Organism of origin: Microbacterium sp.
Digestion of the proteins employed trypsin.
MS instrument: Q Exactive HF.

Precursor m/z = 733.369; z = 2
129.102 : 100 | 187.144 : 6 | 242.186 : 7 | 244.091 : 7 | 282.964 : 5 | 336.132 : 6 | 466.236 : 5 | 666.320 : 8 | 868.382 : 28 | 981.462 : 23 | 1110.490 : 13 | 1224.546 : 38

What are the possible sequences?
LKNELSDAEGYAR [0.99]

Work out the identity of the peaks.
466.236 -> y4, 666.320 -> y6, 868.382 -> y8, 981.462 -> y9, 1224.546 -> y11, 242.186 -> b2, 244.091 -> internal-NE

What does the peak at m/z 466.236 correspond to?
For m/z 466.236, the assignment is y4: the last 4 residues (GYAR), charge 1+.

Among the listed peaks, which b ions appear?
b2.

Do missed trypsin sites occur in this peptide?
Cleavage was missed after K2, for a total of 1.

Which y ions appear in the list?
y4, y6, y8, y9 and y11.